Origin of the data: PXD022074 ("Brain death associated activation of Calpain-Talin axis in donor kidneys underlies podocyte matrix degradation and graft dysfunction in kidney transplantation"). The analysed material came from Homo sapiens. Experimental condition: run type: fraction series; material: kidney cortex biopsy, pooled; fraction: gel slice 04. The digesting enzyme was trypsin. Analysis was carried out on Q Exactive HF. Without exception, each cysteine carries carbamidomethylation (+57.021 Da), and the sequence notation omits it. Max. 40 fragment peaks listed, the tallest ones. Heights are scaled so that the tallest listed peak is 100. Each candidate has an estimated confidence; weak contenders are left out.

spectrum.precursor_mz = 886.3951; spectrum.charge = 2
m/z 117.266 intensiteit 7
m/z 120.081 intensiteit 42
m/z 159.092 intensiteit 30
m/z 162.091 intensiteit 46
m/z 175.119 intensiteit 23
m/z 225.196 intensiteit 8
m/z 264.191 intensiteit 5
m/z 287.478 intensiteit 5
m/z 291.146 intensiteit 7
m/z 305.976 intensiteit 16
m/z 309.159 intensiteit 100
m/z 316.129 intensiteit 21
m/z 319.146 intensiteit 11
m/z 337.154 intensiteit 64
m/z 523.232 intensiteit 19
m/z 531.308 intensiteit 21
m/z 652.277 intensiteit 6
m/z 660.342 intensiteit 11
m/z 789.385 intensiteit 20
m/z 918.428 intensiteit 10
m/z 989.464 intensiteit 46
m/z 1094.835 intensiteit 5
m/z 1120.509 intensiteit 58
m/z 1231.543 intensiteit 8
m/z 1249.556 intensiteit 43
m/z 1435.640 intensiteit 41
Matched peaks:
175.119 y1 +R
531.308 y4 +GWI
660.342 y5 +E
789.385 y6 +E
918.428 y7 +E
989.464 y8 +A
1120.509 y9 +M
1249.556 y10 +E
1435.640 y11 +W
337.154 b2 +[Acetyl]-FF
523.232 b3 +W
652.277 b4 +E
1231.543 y10-H2O
319.146 b2-H2O
162.091 a1
309.159 a2
316.129 int(WE)
120.081 immonium F
159.092 immonium W
Assignment: [Acetyl]-FFWEMAEEEGWIR (80%)
Neutral mass: 1770.776 Da